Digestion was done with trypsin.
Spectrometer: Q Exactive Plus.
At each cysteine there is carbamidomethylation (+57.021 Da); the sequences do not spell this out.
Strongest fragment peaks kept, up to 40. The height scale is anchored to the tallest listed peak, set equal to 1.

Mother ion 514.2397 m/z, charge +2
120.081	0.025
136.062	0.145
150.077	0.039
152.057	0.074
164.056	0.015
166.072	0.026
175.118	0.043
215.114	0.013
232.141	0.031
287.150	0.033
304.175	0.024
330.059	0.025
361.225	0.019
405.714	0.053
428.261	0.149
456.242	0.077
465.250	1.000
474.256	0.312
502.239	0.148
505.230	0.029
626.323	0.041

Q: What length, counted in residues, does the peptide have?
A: It has 8 residues.

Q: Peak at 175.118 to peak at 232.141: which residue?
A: A gap of 57.023 fits glycine (G), residue mass 57.021.

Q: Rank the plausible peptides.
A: FRES[Phospho]PVGR
Certainty: high, 99%

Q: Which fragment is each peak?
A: 175.118 is y1; 232.141 is y2; 428.261 is y4; 304.175 is b2; 215.114 is y2-NH3; 626.323 is y6-H3PO4; 287.150 is b2-NH3; 502.239 is b4-H3PO4; 465.250 is prec-H3PO4++; 505.230 is prec-H2O++; 120.081 is Imm-F

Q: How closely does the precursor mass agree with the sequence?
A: Computed m/z 514.2397, giving +0.1 ppm error.

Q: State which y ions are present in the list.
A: y1, y2 and y4.

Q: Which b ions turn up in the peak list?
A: b2.